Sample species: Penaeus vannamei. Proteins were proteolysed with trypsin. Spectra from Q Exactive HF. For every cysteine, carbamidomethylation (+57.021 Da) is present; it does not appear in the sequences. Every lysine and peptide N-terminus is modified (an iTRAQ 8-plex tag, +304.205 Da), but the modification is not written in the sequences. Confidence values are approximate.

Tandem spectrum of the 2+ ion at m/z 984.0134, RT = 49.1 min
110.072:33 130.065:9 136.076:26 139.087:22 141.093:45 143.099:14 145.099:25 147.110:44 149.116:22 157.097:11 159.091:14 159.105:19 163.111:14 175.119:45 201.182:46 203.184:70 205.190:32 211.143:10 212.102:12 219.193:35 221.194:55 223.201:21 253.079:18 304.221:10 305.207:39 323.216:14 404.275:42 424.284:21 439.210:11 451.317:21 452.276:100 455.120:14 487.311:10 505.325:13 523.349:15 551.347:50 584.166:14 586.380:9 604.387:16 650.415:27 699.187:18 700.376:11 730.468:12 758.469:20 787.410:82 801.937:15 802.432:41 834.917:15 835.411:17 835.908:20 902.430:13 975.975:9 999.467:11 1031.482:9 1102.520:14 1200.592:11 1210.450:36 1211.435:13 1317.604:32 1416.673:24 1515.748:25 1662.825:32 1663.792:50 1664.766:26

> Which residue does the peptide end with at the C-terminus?
R (arginine).

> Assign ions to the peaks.
175.119: y1
700.376: y5
787.410: y6
902.430: y7
1031.482: y8
1102.520: y9
1317.604: y11
1416.673: y12
1515.748: y13
452.276: b1
551.347: b2
650.415: b3
424.284: a1
523.349: a2
159.091: immonium W

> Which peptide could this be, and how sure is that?
  FVVSQAEDSPLWER (99%)

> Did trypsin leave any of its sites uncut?
Count: 0.

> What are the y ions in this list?
y1, y5, y6, y7, y8, y9, y11, y12 and y13.

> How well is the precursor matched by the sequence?
m/z (calc) = 984.0124; error = +1.0 ppm.